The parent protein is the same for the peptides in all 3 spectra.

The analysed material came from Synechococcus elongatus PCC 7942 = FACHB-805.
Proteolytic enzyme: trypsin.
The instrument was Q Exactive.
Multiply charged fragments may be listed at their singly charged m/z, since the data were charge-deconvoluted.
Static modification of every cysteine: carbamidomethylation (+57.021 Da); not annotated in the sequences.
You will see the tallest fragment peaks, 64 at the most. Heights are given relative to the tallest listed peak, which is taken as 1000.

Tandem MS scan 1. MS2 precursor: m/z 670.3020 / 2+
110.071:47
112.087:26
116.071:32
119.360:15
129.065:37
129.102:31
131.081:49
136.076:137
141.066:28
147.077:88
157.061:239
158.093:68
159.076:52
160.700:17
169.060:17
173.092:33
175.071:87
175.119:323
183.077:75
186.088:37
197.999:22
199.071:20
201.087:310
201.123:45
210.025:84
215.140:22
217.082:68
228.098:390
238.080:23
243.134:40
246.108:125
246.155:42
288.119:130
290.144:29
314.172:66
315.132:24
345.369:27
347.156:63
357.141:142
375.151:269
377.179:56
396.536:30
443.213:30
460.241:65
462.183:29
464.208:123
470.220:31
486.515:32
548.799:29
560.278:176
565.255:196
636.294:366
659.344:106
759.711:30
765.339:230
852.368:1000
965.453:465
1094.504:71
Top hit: SSAELSEATSSDR
Confidence in the match: 99%
Ion assignments:
imm. R-NH3 112.087
internal SA-CO 131.081
internal SA-H2O 141.066
a2 147.077
b2-H2O 157.061
y1-NH3 158.093
internal SA 159.076
internal AT 173.092
b2 175.071
y1 175.119
internal AE-H2O 183.077
internal SE-H2O 199.071
internal AE 201.087
internal LS 201.123
internal EL-CO 215.140
internal SE 217.082
b3-H2O 228.098
internal EL 243.134
b3 246.108
internal SAE 288.119
y2 290.144
internal AEL 314.172
a4 347.156
b4-H2O 357.141
b4 375.151
y3 377.179
y4 464.208
b5-H2O 470.220
y5 565.255
y6 636.294
y7 765.339
y8 852.368
y9 965.453
y10 1094.504

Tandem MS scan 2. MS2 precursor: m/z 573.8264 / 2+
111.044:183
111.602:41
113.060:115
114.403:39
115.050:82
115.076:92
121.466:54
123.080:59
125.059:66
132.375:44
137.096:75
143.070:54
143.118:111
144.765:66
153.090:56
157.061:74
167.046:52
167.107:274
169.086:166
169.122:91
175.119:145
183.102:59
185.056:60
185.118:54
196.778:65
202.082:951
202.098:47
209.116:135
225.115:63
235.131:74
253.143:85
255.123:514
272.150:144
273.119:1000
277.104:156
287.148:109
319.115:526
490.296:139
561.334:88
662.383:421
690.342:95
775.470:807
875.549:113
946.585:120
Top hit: SNAVLTALTTR
Confidence in the match: 99%
Ion assignments:
y1 175.119
b2-NH3 185.056
b2 202.082
b3 273.119
y4 490.296
y5 561.334
y6 662.383
y7 775.470

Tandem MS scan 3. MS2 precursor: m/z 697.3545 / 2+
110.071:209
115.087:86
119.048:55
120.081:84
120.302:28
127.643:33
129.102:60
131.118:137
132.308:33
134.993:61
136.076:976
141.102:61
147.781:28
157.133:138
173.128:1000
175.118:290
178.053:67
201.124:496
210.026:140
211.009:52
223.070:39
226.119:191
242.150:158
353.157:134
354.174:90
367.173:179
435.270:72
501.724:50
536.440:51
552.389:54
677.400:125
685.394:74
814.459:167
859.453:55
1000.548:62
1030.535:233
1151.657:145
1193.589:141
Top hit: SLYSEHEIFLR
Confidence in the match: 90%
Ion assignments:
imm. H 110.071
imm. F 120.081
imm. Y 136.076
a2 173.128
y1 175.118
b2 201.124
y3 435.270
y5 677.400
y6 814.459
y8 1030.535
y9 1193.589

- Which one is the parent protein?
  ATP-binding region, ATPase-like (SEM0037, Q79N42).

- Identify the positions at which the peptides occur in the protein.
  SLYSEHEIFLR (23-33), SSAELSEATSSDR (385-397), SNAVLTALTTR (627-637).

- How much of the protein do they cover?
  35 of 638 residues covered (5%).